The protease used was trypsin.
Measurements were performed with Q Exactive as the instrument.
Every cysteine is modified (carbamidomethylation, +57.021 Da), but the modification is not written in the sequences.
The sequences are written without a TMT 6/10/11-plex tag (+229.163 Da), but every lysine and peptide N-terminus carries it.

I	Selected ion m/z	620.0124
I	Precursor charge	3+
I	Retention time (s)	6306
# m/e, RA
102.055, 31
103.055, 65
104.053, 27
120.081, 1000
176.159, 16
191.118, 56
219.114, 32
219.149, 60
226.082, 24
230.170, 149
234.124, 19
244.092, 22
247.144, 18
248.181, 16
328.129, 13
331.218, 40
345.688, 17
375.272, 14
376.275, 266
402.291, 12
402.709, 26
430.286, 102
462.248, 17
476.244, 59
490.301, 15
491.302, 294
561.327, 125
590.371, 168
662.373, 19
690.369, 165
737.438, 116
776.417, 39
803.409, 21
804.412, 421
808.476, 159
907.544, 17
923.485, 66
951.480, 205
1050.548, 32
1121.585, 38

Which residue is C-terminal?
Lysine, K.

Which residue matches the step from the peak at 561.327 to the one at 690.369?
Spacing 129.042 -> glutamate (E), residue mass 129.043.

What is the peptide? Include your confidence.
1) TVMENFVAFVDK (99%)

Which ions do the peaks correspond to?
102.055 E immonium | 104.053 M immonium | 120.081 F immonium | 191.118 AF-CO internal | 219.114 AF internal | 219.149 FV-CO internal | 226.082 EN-H2O internal | 230.170 tag ion | 244.092 EN internal | 247.144 FV internal | 331.218 b_1 | 376.275 y_1 | 402.291 a_2 | 430.286 b_2 | 491.302 y_2 | 561.327 b_3 | 590.371 y_3 | 662.373 a_4 | 690.369 b_4 | 737.438 y_4 | 776.417 a_5 | 804.412 b_5 | 808.476 y_5 | 907.544 y_6 | 923.485 a_6 | 951.480 b_6 | 1050.548 b_7 | 1121.585 b_8

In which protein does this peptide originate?
Albumin (ALB, P02769), residues 569 to 580.